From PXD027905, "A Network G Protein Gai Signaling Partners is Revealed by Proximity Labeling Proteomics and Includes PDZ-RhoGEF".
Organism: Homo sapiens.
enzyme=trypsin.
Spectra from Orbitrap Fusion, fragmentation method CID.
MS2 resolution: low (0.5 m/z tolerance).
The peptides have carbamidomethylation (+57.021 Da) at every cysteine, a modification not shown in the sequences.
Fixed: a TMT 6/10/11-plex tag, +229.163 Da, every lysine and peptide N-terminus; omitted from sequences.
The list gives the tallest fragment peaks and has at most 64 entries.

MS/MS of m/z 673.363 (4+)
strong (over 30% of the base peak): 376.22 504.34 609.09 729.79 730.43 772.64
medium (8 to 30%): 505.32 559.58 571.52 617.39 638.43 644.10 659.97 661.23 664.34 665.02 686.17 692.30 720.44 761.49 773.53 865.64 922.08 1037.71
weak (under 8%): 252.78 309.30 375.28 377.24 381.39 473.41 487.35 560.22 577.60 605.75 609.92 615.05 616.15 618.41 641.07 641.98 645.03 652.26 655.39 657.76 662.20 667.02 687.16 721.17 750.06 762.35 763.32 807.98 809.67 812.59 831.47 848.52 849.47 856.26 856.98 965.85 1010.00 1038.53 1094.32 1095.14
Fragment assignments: {"y1": 376.22, "y1 isotope": 377.24, "y2": 504.34, "y3": 617.39, "y3 isotope": 618.41, "y19 3+": 720.44, "b19 3+": 729.79, "b11 2+": 750.06, "y5": 761.49, "y5 isotope": 762.35, "b20 3+": 772.64, "y6-NH3": 831.47, "y6": 848.52, "y6 isotope": 849.47, "b14 2+": 865.64, "b15 2+": 922.08, "b18 2+": 1037.71}
Top hit: RFTEHNSSPNVSGSLSSGLQK, firm
Modified residues: only the fixed ones | Elemental formula: C109[13C]8H190N32[15N]2O38 | Monoisotopic mass: 2689.4189 Da | Precursor neutral mass: 2689.423 Da